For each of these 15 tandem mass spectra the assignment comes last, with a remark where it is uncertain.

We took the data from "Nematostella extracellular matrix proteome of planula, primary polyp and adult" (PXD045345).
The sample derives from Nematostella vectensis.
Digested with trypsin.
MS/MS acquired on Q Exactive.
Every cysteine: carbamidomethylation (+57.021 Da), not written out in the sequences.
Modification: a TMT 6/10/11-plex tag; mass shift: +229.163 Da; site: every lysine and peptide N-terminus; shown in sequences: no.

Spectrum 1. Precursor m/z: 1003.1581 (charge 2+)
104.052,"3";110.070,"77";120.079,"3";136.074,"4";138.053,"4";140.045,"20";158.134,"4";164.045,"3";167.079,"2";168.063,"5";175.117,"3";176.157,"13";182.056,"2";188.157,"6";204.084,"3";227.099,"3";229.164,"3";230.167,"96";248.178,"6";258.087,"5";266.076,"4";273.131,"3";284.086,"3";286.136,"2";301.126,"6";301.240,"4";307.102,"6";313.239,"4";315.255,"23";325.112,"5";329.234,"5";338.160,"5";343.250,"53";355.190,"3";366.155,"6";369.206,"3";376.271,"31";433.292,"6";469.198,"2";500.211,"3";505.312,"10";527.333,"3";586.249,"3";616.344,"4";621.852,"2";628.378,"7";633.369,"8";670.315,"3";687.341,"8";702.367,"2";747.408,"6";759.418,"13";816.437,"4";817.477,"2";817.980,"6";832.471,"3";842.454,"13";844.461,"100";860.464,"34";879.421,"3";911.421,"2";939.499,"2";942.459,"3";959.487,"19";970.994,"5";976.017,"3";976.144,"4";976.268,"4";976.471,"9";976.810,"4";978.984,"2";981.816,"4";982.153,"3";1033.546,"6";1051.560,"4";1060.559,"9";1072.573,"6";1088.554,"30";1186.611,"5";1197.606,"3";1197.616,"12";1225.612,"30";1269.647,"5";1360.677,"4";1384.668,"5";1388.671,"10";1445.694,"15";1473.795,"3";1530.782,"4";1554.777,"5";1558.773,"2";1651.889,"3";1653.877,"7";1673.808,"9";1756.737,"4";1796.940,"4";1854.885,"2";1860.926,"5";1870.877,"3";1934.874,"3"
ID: unassigned
Measured neutral mass: 2004.302 Da

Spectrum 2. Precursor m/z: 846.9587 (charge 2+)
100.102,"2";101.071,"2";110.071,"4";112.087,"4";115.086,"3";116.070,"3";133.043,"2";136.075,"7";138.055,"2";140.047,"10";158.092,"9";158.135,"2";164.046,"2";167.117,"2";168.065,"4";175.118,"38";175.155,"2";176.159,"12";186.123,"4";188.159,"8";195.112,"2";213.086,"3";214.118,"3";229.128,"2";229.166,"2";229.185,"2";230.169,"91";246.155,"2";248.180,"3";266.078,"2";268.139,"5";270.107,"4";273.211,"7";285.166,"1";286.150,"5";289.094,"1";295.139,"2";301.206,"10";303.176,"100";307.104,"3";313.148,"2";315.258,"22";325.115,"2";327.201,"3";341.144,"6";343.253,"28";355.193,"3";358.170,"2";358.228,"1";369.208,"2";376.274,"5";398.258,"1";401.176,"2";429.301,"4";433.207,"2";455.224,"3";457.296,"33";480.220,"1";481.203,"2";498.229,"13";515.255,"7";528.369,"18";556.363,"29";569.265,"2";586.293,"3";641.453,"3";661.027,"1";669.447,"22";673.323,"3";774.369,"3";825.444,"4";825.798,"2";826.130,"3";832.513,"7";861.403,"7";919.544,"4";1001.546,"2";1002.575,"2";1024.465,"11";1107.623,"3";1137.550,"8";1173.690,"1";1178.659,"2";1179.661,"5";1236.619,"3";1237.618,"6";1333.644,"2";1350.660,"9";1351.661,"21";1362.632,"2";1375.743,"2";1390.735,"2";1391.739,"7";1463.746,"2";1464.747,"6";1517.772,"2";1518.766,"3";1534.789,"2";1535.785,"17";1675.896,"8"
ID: no confident match
Measured neutral mass: 1691.903 Da

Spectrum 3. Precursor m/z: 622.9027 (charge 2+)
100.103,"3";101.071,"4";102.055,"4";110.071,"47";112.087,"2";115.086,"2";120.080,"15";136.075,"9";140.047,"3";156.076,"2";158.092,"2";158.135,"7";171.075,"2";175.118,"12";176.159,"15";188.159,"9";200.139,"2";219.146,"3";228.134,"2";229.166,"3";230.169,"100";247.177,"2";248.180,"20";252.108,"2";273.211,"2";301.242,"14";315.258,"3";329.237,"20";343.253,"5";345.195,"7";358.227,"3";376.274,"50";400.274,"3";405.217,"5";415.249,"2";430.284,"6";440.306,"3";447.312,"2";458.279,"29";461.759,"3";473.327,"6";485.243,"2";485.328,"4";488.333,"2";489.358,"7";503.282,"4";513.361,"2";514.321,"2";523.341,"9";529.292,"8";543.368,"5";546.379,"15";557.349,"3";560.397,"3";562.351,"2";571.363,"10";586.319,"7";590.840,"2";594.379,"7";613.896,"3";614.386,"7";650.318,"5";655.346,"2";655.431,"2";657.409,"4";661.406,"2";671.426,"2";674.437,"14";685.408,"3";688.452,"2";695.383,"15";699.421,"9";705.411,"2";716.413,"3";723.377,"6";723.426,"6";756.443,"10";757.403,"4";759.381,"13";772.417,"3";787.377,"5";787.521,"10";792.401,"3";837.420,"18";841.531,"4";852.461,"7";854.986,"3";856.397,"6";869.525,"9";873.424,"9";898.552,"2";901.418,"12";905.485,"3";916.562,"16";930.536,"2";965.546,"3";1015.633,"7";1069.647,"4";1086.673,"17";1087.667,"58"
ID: VEIQGLK (85%)
Molecular formula: C51[13C]8H103N11[15N]2O15 | Calculated mass: 1243.7906 Da | Measured neutral mass: 1243.791 Da
Ion assignments: Q immonium at 101.071, E immonium at 102.055, tag ion at 230.169, a1 at 301.242, b1 at 329.237, y1 at 376.274, a2 at 430.284, b2 at 458.279, y2 at 489.358, a3 at 543.368, y3 at 546.379, b3 at 571.363, prec-H2O++ at 613.896, prec-NH3++ at 614.386, y4-NH3 at 657.409, a4 at 671.426, y4 at 674.437, b4 at 699.421, b5 at 756.443, y5 at 787.521, a6 at 841.531, b6 at 869.525, y6-H2O at 898.552, y6 at 916.562

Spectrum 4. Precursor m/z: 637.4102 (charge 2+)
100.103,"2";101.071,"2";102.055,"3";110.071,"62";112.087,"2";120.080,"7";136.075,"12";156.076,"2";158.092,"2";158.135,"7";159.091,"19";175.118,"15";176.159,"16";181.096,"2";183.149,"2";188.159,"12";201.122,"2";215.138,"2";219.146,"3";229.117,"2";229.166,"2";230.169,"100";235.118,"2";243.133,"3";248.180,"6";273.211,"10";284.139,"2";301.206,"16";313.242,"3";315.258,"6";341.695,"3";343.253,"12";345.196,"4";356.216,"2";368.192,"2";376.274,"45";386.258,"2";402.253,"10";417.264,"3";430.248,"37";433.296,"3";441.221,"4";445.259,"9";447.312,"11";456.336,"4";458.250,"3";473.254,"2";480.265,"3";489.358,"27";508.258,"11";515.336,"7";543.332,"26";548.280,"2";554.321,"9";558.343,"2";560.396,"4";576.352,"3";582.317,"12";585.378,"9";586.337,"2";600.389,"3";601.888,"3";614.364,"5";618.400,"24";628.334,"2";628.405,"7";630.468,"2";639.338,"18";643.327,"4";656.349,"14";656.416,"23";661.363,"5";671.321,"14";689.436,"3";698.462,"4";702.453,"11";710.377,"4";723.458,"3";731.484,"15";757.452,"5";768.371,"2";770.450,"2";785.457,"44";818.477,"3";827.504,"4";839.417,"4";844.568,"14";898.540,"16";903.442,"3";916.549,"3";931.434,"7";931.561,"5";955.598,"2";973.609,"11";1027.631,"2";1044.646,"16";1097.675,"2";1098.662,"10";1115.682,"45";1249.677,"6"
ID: AELLEIK (85%)
Molecular formula: C53[13C]8H106N10[15N]2O16 | Calculated mass: 1272.8059 Da | Measured neutral mass: 1272.806 Da
Ion assignments: E immonium at 102.055, tag ion at 230.169, a1 at 273.211, b1 at 301.206, internal ELL at 356.216, y1 at 376.274, a2 at 402.253, b2 at 430.248, y2 at 489.358, a3 at 515.336, b3 at 543.332, y3-H2O at 600.389, y3 at 618.400, prec-H2O++ at 628.405, b4 at 656.416, y4 at 731.484, b5 at 785.457, y5 at 844.568, b6 at 898.540, y6-H2O at 955.598, y6 at 973.609

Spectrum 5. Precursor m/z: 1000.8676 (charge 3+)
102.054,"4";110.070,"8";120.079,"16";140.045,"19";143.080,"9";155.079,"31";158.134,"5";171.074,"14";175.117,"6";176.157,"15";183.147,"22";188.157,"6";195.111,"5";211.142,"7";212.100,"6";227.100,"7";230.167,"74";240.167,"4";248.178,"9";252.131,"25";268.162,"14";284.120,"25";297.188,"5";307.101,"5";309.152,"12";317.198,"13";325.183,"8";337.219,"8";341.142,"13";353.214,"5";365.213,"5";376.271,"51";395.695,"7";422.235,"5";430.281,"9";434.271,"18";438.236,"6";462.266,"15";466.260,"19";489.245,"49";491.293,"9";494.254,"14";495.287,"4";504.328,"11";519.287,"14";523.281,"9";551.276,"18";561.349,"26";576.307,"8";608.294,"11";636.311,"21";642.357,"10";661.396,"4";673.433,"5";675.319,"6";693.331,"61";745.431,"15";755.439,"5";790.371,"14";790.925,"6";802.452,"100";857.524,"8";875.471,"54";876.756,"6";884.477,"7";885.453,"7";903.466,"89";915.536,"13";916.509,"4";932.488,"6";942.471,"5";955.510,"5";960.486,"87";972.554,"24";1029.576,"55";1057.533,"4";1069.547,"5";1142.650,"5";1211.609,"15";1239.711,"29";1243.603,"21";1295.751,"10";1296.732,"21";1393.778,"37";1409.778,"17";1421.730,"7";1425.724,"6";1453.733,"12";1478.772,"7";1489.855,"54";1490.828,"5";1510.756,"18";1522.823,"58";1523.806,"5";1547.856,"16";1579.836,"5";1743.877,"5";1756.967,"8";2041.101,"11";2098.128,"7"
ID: unassigned
Measured neutral mass: 2999.581 Da

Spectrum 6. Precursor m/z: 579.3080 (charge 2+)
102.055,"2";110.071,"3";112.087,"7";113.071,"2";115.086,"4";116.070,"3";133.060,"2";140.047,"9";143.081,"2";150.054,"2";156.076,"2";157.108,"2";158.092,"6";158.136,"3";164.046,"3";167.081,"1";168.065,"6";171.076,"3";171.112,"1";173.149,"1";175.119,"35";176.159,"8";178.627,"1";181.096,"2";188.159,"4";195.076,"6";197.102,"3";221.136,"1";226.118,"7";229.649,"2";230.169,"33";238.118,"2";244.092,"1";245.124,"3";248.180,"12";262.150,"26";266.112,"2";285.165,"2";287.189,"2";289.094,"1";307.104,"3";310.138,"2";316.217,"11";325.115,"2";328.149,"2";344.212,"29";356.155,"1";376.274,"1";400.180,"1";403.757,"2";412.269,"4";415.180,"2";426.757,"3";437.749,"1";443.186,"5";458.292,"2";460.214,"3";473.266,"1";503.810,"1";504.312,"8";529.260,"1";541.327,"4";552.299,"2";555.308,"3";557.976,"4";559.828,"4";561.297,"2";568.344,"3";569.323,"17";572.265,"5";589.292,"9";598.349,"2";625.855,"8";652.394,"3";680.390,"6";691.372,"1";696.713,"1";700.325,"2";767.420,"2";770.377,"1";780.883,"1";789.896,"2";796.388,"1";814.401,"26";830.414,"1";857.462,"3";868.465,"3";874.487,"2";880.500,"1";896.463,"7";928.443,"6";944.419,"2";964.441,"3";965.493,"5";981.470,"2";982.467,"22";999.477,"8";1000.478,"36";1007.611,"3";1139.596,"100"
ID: NPQPTESR (65%)
Measured neutral mass: 1156.601 Da
Ion assignments: E immonium at 102.055, R-NH3 immonium at 112.087, y1-H2O at 157.108, y1-NH3 at 158.092, y1 at 175.119, tag ion at 230.169, y2-NH3 at 245.124, y2 at 262.150, internal PTE-H2O at 310.138, a1 at 316.217, internal PTE at 328.149, b1 at 344.212, internal PTES at 415.180, a3 at 541.327, b3-NH3 at 552.299, b3 at 569.323, y5-NH3 at 572.265, y5 at 589.292, y6-NH3 at 700.325, b5 at 767.420, y7-H2O at 796.388, y7 at 814.401, a6 at 868.465, b6 at 896.463, b7-H2O at 965.493

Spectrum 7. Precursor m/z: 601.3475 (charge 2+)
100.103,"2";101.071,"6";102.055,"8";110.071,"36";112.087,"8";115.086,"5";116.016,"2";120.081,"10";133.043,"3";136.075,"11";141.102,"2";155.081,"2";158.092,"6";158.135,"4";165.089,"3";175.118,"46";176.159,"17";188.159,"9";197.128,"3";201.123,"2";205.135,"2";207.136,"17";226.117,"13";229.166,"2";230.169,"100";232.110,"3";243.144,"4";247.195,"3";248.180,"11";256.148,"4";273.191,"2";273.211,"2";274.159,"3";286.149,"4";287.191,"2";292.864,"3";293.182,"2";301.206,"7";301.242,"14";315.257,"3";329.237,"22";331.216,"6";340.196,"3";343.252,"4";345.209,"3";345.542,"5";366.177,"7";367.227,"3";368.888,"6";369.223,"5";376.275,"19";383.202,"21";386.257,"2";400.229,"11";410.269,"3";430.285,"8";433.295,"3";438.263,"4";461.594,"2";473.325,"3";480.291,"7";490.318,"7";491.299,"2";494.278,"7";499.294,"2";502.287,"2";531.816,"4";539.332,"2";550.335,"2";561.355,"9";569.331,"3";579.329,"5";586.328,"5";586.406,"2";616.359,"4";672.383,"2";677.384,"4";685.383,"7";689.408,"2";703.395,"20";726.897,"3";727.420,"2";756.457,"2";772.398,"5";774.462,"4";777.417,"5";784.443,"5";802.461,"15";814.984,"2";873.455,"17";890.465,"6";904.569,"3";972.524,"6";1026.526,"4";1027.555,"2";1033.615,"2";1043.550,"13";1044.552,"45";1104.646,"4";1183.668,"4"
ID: VTWSVPQR (90%)
Molecular formula: C52[13C]4H89N14[15N]O14 | Calculated mass: 1200.6818 Da | Measured neutral mass: 1200.680 Da
Ion assignments: Q immonium at 101.071, R-NH3 immonium at 112.087, y1-NH3 at 158.092, y1 at 175.118, tag ion at 230.169, y2-NH3 at 286.149, a1 at 301.242, b1 at 329.237, y3-NH3 at 383.202, y3 at 400.229, b2 at 430.285, y4 at 499.294, y5 at 586.328, b3 at 616.359, b4-H2O at 685.383, b4 at 703.395, y6 at 772.398, a5 at 774.462, b5 at 802.461, y7 at 873.455

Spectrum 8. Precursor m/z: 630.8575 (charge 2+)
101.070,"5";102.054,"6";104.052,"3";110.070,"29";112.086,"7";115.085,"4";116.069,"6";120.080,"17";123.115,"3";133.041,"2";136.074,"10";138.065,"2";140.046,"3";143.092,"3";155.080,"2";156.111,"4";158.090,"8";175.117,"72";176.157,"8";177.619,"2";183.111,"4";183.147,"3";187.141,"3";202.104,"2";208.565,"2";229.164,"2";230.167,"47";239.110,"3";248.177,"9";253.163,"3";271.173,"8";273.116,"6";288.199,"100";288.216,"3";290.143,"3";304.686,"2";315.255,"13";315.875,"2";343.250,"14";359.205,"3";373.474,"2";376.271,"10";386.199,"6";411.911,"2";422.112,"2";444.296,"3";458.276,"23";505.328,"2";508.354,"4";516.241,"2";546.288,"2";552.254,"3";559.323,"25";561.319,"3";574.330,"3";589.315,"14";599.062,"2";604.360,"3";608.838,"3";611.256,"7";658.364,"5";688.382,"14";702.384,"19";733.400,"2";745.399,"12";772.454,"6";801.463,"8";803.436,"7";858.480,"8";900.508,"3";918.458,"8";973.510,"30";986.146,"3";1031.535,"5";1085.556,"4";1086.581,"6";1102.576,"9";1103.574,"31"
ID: LDMVLGDIR (95%)
Molecular formula: C52[13C]4H98N13[15N]O16S | Calculated mass: 1259.7110 Da | Measured neutral mass: 1259.700 Da
Ion assignments: M immonium at 104.052, R-NH3 immonium at 112.086, y1-NH3 at 158.090, y1 at 175.117, tag ion at 230.167, y2-NH3 at 271.173, y2 at 288.199, a1 at 315.255, b1 at 343.250, y3-NH3 at 386.199, b2 at 458.276, a3 at 561.319, b3 at 589.315, b4 at 688.382, b5 at 801.463, y7 at 803.436, b6 at 858.480, y8 at 918.458, b7 at 973.510

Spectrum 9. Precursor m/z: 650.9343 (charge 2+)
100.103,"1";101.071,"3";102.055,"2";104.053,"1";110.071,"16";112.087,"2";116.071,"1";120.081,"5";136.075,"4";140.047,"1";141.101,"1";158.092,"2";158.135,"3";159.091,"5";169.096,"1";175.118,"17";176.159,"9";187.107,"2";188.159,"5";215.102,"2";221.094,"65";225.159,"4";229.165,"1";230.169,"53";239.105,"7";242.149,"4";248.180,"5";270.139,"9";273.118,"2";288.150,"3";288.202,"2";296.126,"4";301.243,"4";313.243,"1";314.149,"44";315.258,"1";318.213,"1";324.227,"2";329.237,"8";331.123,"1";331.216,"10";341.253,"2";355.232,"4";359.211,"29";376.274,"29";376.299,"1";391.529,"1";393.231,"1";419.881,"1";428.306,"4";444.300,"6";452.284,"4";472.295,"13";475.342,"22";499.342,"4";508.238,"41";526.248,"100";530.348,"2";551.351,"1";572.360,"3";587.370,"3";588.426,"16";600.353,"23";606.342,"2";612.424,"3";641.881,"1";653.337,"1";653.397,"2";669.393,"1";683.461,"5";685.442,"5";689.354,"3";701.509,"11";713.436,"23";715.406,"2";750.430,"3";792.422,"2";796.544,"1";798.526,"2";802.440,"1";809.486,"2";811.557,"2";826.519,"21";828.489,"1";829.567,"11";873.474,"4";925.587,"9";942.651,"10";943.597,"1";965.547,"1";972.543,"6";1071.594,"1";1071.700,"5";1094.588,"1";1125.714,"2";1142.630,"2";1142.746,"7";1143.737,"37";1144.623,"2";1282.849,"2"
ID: ELQLLVK (45%)
Measured neutral mass: 1299.854 Da
Ion assignments: Q immonium at 101.071, E immonium at 102.055, tag ion at 230.169, a1 at 331.216, internal LQL at 355.232, b1 at 359.211, y1 at 376.274, a2 at 444.300, b2 at 472.295, y2 at 475.342, a3 at 572.360, y3 at 588.426, b3 at 600.353, a4 at 685.442, y4 at 701.509, b4 at 713.436, a5 at 798.526, b5-NH3 at 809.486, b5 at 826.519, y5 at 829.567, b6 at 925.587, y6 at 942.651

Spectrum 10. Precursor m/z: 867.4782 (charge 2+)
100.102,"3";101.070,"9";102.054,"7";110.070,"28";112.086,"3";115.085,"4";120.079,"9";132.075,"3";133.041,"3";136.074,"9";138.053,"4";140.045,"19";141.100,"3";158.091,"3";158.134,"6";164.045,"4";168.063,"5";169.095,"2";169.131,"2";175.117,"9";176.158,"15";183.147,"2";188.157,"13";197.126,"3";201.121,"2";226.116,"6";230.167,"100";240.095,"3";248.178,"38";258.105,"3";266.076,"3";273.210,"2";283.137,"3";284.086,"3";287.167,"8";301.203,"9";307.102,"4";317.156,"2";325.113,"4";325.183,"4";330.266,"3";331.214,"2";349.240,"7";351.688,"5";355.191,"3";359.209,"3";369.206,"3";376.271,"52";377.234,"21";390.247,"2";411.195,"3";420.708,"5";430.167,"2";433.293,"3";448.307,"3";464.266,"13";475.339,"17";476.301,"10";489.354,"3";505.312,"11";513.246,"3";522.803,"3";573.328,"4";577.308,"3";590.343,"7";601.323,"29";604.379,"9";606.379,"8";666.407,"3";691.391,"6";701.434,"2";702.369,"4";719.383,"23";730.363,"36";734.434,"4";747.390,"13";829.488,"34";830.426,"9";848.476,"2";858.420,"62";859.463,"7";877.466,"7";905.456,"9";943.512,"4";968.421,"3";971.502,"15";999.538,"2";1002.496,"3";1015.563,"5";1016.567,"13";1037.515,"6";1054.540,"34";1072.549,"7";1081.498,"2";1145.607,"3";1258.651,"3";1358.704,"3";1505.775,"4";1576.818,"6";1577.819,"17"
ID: FVNEWPQVEK (95%)
Molecular formula: C76[13C]8H126N16[15N]2O21 | Calculated mass: 1732.9554 Da | Measured neutral mass: 1732.942 Da
Ion assignments: Q immonium at 101.070, E immonium at 102.054, F immonium at 120.079, tag ion at 230.167, internal PQV at 325.183, a1 at 349.240, y1 at 376.271, b1 at 377.234, internal NEW at 430.167, a2 at 448.307, b2 at 476.301, y2 at 505.312, b3 at 590.343, y3 at 604.379, a4 at 691.391, b4 at 719.383, y5 at 829.488, a5 at 877.466, b5 at 905.456, y6 at 1015.563, y8 at 1258.651

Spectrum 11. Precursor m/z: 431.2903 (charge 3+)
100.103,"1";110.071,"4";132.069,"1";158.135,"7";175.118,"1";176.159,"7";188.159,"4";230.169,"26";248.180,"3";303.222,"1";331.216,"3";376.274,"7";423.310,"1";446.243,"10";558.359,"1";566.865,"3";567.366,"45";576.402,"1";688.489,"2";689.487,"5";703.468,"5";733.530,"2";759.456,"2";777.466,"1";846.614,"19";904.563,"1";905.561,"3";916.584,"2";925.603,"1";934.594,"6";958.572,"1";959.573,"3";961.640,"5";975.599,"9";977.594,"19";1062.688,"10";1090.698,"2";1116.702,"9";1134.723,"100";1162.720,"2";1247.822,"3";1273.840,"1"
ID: not identified
Measured neutral mass: 1290.849 Da

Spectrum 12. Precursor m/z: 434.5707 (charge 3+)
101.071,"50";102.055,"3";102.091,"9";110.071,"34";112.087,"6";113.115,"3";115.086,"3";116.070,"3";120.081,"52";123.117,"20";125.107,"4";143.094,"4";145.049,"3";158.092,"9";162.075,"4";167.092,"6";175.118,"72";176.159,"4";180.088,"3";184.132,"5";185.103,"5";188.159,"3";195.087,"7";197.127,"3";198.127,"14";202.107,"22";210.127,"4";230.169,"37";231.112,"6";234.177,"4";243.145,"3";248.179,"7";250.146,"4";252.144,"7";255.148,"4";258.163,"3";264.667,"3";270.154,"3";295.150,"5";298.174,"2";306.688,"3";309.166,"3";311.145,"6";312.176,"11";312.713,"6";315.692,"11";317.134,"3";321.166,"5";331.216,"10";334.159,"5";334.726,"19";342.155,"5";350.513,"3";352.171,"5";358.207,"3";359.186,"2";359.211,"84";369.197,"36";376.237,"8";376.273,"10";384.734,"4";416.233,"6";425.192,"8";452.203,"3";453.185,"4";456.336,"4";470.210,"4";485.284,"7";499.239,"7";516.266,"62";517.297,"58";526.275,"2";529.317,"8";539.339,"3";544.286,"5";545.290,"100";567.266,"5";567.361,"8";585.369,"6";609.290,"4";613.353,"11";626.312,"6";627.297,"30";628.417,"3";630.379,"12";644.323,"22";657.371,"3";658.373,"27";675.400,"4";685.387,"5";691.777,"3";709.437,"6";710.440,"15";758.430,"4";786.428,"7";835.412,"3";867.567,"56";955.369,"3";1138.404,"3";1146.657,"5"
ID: EWLQFGHR (98%)
Molecular formula: C58[13C]4H89N16[15N]O14 | Calculated mass: 1300.6879 Da | Measured neutral mass: 1300.690 Da
Ion assignments: Q immonium at 101.071, E immonium at 102.055, H immonium at 110.071, R-NH3 immonium at 112.087, F immonium at 120.081, y1-NH3 at 158.092, internal GH-CO at 167.092, y1 at 175.118, y3++ at 185.103, internal GH at 195.087, tag ion at 230.169, y2-NH3 at 295.150, y2 at 312.176, a1 at 331.216, internal FGH at 342.155, y3-NH3 at 352.171, b1 at 359.211, y3 at 369.197, internal QFGH at 470.210, y4-NH3 at 499.239, y4 at 516.266, a2 at 517.297, b2 at 545.290, y5-NH3 at 627.297, a3 at 630.379, y5 at 644.323, b3 at 658.373, b4 at 786.428

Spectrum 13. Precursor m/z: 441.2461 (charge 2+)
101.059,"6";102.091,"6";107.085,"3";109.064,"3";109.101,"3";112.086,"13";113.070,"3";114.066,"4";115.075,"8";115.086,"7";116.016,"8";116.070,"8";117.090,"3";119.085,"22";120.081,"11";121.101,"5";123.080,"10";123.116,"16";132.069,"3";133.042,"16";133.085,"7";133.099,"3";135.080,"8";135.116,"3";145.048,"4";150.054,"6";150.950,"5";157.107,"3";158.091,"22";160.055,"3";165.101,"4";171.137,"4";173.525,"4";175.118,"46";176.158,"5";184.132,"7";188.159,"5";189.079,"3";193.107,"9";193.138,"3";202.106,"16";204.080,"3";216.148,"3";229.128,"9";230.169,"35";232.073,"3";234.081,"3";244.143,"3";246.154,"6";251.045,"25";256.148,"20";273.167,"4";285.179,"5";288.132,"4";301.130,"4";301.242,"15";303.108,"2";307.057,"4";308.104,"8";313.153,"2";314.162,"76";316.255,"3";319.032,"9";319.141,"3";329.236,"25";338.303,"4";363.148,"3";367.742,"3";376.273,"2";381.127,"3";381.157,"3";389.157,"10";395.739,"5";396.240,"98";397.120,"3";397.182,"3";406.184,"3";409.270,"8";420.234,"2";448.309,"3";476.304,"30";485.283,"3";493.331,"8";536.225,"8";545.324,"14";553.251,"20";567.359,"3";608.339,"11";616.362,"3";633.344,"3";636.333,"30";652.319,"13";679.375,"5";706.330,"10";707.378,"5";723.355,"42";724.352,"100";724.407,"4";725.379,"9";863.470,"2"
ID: no confident match
Measured neutral mass: 880.478 Da

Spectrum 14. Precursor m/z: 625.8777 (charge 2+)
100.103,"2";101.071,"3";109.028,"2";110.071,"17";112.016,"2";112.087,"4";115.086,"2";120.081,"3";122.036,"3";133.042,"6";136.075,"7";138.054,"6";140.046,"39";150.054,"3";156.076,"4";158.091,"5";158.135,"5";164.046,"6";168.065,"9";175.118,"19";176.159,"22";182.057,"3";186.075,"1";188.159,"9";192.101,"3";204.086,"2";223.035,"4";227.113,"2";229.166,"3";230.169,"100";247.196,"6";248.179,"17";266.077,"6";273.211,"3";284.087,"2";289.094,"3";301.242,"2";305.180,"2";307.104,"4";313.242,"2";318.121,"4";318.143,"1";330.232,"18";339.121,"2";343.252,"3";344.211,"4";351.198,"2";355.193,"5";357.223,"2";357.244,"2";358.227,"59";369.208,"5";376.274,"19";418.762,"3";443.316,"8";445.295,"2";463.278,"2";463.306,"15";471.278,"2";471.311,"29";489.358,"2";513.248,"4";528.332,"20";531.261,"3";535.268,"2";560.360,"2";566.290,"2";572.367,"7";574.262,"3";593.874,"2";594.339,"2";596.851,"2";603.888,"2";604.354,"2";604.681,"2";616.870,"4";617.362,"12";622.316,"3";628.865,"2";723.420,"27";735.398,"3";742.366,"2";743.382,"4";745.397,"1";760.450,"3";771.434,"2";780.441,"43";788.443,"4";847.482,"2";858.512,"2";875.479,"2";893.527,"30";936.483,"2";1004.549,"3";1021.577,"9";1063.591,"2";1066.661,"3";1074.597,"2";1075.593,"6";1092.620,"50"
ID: no reliable match
Measured neutral mass: 1249.741 Da

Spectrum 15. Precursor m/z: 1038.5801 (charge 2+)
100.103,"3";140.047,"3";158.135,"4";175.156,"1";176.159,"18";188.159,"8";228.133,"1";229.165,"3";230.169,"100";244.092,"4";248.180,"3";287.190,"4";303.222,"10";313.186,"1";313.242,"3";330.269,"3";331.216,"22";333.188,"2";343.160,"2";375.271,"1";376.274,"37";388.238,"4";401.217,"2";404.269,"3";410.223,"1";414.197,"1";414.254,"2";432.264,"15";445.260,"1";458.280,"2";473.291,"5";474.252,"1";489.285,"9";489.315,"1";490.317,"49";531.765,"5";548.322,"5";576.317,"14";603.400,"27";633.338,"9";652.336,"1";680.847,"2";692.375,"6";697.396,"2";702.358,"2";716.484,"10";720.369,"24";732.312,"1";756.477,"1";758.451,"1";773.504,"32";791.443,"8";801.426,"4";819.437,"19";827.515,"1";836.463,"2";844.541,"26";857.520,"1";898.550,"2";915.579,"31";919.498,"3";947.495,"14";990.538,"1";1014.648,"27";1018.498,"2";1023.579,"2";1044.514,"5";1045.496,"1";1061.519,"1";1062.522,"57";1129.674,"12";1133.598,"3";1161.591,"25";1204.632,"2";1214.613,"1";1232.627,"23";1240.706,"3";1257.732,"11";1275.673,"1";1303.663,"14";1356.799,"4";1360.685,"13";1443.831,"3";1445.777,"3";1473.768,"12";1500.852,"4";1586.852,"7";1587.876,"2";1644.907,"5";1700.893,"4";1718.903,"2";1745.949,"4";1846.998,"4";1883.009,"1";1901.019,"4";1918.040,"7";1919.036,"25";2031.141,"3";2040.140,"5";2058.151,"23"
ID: unidentified
Measured neutral mass: 2075.146 Da